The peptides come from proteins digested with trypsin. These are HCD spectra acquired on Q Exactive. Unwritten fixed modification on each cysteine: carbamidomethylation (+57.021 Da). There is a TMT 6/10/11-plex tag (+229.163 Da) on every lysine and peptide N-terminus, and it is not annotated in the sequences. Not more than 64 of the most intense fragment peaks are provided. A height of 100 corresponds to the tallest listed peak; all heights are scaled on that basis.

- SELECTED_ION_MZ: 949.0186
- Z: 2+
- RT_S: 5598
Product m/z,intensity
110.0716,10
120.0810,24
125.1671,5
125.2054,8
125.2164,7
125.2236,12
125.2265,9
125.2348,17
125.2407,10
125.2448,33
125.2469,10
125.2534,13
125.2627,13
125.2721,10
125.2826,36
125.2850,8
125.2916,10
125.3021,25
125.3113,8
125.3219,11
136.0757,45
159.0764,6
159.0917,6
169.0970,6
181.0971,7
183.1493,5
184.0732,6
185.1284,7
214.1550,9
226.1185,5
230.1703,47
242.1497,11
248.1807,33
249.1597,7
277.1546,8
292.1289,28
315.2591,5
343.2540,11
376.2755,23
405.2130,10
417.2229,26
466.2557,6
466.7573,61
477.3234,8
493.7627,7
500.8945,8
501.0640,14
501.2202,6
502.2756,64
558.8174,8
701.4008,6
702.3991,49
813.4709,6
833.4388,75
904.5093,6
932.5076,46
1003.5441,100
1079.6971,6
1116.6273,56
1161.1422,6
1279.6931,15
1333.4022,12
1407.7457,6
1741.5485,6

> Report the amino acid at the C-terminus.
S = serine.

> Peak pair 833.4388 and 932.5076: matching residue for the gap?
They sit 99.0688 apart, and that matches valine (V) (residue mass 99.0684).

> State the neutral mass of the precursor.
A neutral mass of 1896.023 Da follows from (m/z − 1.00728) × 2.

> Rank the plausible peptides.
1. ISTGNMVALYQILSAS - very high

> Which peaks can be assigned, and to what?
136.0757 -> imm. Y | 159.0764 -> y2-H2O+ | 230.1703 -> tag ion | 315.2591 -> a1+ | 343.2540 -> b1+ | 405.2130 -> LYQ internal | 702.3991 -> b5+ | 833.4388 -> b6+ | 904.5093 -> a7+ | 932.5076 -> b7+ | 1003.5441 -> b8+ | 1116.6273 -> b9+ | 1279.6931 -> b10+ | 1407.7457 -> b11+

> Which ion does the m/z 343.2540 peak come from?
The peak at m/z 343.2540 is b1+: the first residue (I), charge 1+.

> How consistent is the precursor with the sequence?
The m/z should be 949.0187 in theory, so the error is -0.2 ppm.

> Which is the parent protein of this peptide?
Kininogen (Fragments) (P83856), residues 20 to 35.